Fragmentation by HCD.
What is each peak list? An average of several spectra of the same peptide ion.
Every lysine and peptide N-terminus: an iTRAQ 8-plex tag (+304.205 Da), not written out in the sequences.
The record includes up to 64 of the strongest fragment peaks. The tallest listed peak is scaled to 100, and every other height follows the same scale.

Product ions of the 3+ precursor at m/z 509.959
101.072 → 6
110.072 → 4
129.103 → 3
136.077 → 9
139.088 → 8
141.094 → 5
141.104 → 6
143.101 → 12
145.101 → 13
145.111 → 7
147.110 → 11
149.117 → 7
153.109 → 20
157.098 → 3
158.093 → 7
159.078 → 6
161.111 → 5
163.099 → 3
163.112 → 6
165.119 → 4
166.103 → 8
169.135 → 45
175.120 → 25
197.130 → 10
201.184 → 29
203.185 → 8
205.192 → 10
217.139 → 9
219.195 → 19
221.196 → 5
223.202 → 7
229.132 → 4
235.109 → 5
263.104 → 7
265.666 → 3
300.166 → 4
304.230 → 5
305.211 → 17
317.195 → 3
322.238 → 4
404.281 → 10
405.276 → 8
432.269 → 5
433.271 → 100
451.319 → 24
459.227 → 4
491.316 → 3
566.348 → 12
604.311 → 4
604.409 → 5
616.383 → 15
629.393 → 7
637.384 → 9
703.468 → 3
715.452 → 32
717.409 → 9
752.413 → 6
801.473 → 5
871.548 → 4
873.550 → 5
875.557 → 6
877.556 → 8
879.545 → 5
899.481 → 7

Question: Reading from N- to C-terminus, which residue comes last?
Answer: Lysine, written K.

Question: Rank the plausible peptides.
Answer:
* QPVFDADK: firm, 99%

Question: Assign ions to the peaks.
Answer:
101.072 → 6 immonium Q
110.072 → 4 unassigned
129.103 → 3 unassigned
136.077 → 9 unassigned
139.088 → 8 unassigned
141.094 → 5 unassigned
141.104 → 6 unassigned
143.101 → 12 unassigned
145.101 → 13 unassigned
145.111 → 7 unassigned
147.110 → 11 unassigned
149.117 → 7 unassigned
153.109 → 20 unassigned
157.098 → 3 unassigned
158.093 → 7 unassigned
159.078 → 6 unassigned
161.111 → 5 unassigned
163.099 → 3 unassigned
163.112 → 6 unassigned
165.119 → 4 unassigned
166.103 → 8 unassigned
169.135 → 45 unassigned
175.120 → 25 unassigned
197.130 → 10 unassigned
201.184 → 29 unassigned
203.185 → 8 unassigned
205.192 → 10 unassigned
217.139 → 9 unassigned
219.195 → 19 unassigned
221.196 → 5 unassigned
223.202 → 7 unassigned
229.132 → 4 unassigned
235.109 → 5 unassigned
263.104 → 7 unassigned
265.666 → 3 unassigned
300.166 → 4 unassigned
304.230 → 5 unassigned
305.211 → 17 intact tag
317.195 → 3 unassigned
322.238 → 4 unassigned
404.281 → 10 unassigned
405.276 → 8 a1
432.269 → 5 unassigned
433.271 → 100 b1
451.319 → 24 y1
459.227 → 4 int. PVFD
491.316 → 3 unassigned
566.348 → 12 y2
604.311 → 4 unassigned
604.409 → 5 unassigned
616.383 → 15 unassigned
629.393 → 7 b3
637.384 → 9 y3
703.468 → 3 unassigned
715.452 → 32 unassigned
717.409 → 9 unassigned
752.413 → 6 y4
801.473 → 5 unassigned
871.548 → 4 unassigned
873.550 → 5 unassigned
875.557 → 6 unassigned
877.556 → 8 unassigned
879.545 → 5 unassigned
899.481 → 7 y5

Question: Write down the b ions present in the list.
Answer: b1 and b3.

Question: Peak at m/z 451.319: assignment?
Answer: Identity of m/z 451.319: y1 - the last residue (K), charge 1+.

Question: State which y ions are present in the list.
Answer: y1, y2, y3, y4 and y5.